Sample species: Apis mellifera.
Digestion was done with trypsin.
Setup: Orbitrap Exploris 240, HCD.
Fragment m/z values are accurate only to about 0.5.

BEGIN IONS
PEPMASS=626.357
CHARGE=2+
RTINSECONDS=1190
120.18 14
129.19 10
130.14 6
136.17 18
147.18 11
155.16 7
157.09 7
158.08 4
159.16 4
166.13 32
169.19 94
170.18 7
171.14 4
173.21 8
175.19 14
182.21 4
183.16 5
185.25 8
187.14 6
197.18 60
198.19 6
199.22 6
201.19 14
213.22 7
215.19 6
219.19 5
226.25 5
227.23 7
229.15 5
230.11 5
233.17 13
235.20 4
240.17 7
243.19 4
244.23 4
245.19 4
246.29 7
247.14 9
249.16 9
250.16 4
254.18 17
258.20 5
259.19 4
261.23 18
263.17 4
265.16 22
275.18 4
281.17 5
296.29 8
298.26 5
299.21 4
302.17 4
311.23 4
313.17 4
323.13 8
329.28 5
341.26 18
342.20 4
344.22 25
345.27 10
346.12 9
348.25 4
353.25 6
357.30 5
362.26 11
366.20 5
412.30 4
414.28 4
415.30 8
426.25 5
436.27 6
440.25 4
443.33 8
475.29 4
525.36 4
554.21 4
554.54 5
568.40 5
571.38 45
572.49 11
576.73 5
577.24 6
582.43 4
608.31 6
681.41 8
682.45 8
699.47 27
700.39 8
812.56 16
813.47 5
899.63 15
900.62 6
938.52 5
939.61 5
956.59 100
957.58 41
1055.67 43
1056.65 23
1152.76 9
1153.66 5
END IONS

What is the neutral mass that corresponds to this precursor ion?
It is 1250.699 Da, since (m/z − 1.00728) × 2 gives that value.

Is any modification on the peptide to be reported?
None.

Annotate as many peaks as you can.
y1 +R 175.19
y2 +A 246.29
y3 +V 345.27
y5 +PE 571.38
y6 +Q 699.47
y7 +I 812.56
y8 +S 899.63
y9 +G 956.59
y10 +V 1055.67
y11 +P 1152.76
b2 +VP 197.18
b3 +V 296.29
b4 +G 353.25
b5 +S 440.25
y6-NH3 682.45
y9-H2O 938.52
y9-NH3 939.61
a2 169.19
a5 412.30
a6 525.36
y5 isotope 572.49
y6 isotope 700.39
y7 isotope 813.47
y8 isotope 900.62
y9 isotope 957.58
y10 isotope 1056.65
y11 isotope 1153.66

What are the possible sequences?
VPVGSIQPEVAR
P(correct): 0.99

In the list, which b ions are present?
b2, b3, b4 and b5.

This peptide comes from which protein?
HEAT repeat-containing protein 1 (LOC410319, A0A7M7R700), residues 670 to 681.

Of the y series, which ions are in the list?
y1, y2, y3, y5, y6, y7, y8, y9, y10 and y11.